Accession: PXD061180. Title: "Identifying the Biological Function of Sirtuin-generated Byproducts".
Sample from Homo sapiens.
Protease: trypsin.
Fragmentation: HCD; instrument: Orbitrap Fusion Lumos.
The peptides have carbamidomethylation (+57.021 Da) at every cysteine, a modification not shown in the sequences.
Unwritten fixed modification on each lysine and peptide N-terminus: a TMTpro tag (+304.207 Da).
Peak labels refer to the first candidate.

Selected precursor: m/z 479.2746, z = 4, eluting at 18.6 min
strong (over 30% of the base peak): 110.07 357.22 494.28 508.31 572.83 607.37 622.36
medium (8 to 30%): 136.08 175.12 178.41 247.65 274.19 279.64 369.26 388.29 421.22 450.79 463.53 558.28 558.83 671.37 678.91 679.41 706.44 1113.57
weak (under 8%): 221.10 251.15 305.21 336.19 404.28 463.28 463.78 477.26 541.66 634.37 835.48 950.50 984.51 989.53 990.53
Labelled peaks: 175.12: y1, 274.19: y2, 421.22: y3, 558.28: y4, 279.64: y4 2+, 671.37: y5, 336.19: y5 2+, 369.26: b1 2+, 450.79: b2 2+, 508.31: b3 2+, 572.83: b4 2+, 622.36: b5 2+, 678.91: b6 2+, 357.22: y3-CH4SO, 494.28: y4-CH4SO, 247.65: y4-CH4SO 2+, 607.37: y5-CH4SO, 706.44: y6-CH4SO, 835.48: y7-CH4SO, 950.50: y8-CH4SO, 1113.57: y9-CH4SO, 463.28: precursor-CH4SO 4+, 251.15: int. LH, 110.07: imm. H, 136.08: imm. Y, 305.21: cleaved tag, 679.41: b6 2+ 13C
First choice: KYDEVLHM[+15.9949]VR
Posterior probability: 0.99
Modifications: oxidation on M8; Monoisotopic mass: 1913.0690 Da; Mass error: +0.2 ppm; Share of listed intensity explained: 85%; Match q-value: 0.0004; Taxon: Homo sapiens; Precursor neutral mass: 1913.069 Da